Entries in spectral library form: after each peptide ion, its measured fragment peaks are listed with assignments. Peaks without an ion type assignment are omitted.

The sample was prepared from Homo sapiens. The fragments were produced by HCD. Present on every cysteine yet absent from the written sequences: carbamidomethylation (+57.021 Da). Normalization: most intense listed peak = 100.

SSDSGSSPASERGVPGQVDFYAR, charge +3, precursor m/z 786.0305
120.079, Intensität 6 F immonium
147.077, Intensität 22 a2+
157.061, Intensität 31 b2-H2O+
175.071, Intensität 26 b2+
175.118, Intensität 10 y1+
203.065, Intensität 7 internal-SD
272.087, Intensität 14 b3-H2O+
290.100, Intensität 12 b3+
526.764, Intensität 9 y9++
556.286, Intensität 24 y4+
671.322, Intensität 12 y5+
790.882, Intensität 7 y14++
826.401, Intensität 7 y15++
874.938, Intensität 100 y16++
918.453, Intensität 59 y17++
961.963, Intensität 30 y18++
990.489, Intensität 58 y19++
1033.989, Intensität 37 y20++
1052.518, Intensität 40 y9+
1091.503, Intensität 11 b22++
Assignment confidence: 99%

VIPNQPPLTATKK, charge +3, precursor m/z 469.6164
101.071, Intensität 6 Q immonium
129.102, Intensität 45 y1-H2O+
130.086, Intensität 5 y1-NH3+
147.112, Intensität 5 y1+
184.107, Intensität 6 internal-PN-CO
185.165, Intensität 100 a2+
212.103, Intensität 66 internal-PN
213.159, Intensität 20 b2+
215.141, Intensität 3 y4-H2O++
230.149, Intensität 5 internal-TK
243.108, Intensität 6 internal-NQ
275.207, Intensität 3 y2+
340.161, Intensität 49 internal-PNQ
376.255, Intensität 4 y3+
428.266, Intensität 16 y8++
437.214, Intensität 20 internal-PNQP
447.294, Intensität 6 y4+
483.787, Intensität 5 y9-NH3++
548.338, Intensität 18 y5+
597.843, Intensität 6 y11++
598.342, Intensität 6 y11++ 13C
758.473, Intensität 17 y7+
837.520, Intensität 6 y8-H2O+
855.529, Intensität 76 y8+
1097.616, Intensität 4 y10+
Assignment confidence: 99%

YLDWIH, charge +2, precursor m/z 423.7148
110.073, Intensität 16 H immonium
136.077, Intensität 100 Y immonium
156.078, Intensität 66 y1+
159.093, Intensität 12 W immonium
229.120, Intensität 1 internal-LD
249.162, Intensität 43 a2+
251.152, Intensität 3 y2-H2O+
269.163, Intensität 17 y2+
274.121, Intensität 6 internal-DW-CO
277.157, Intensität 4 b2+
302.116, Intensität 16 internal-DW
392.185, Intensität 2 b3+
415.202, Intensität 11 parent-NH3++
455.244, Intensität 6 y3+
528.284, Intensität 1 internal-LDWI
552.257, Intensität 2 y4-H2O+
570.273, Intensität 22 y4+
683.358, Intensität 12 y5+
Assignment confidence: 98%